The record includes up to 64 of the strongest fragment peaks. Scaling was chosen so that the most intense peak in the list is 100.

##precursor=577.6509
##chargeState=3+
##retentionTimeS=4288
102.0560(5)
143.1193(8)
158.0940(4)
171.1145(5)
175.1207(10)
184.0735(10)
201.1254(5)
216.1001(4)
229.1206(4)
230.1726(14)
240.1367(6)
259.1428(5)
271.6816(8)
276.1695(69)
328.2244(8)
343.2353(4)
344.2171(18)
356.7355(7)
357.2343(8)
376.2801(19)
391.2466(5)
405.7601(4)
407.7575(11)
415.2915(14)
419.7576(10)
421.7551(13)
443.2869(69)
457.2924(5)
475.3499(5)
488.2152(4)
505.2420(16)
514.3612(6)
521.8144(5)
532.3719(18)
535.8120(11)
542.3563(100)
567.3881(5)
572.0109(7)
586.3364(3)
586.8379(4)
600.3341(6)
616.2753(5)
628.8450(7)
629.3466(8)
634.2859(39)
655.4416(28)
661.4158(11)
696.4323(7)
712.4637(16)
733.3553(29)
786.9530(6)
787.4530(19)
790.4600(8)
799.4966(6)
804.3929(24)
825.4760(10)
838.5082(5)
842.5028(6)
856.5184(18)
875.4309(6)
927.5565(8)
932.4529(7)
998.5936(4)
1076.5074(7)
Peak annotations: 102.0560: Imm-E, 143.1193: internal IG-CO, 158.0940: y1-NH3, 171.1145: internal IG, 175.1207: y1, 201.1254: internal VE-CO, 216.1001: internal SGA, 229.1206: internal VE, 230.1726: cleaved tag, 259.1428: y2-NH3, 276.1695: y2, 344.2171: b1, 415.2915: a2, 443.2869: b2, 488.2152: y4-NH3, 505.2420: y4, 514.3612: a3, 542.3563: b3, 616.2753: y5-H2O, 634.2859: y5, 655.4416: b4, 712.4637: b5, 733.3553: y6, 799.4966: b6, 804.3929: y7, 838.5082: b7-H2O, 856.5184: b7, 875.4309: y8, 927.5565: b8, 932.4529: y9, 998.5936: b9, 1076.5074: y11
Shortlist: {"[TMT6plex]-NVVIGSGAAVENDTR": "99%"}
Modifications: a TMT 6/10/11-plex tag on the N-terminus
Calculated monoisotopic mass: 1729.9162 Da
Precursor error: +8.5 ppm
Order not shown by the fragments: N12-D13

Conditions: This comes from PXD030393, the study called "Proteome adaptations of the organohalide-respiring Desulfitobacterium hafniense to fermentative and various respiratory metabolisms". The sample analysed here came from Desulfitobacterium hafniense DCB-2. Conditions of this sample: strain: DCB-2; material: cells; extract: OFF-Gel peptide fraction; fraction: 02. Cleavage enzyme: trypsin. Note that the data were acquired on Orbitrap Fusion Lumos with HCD fragmentation.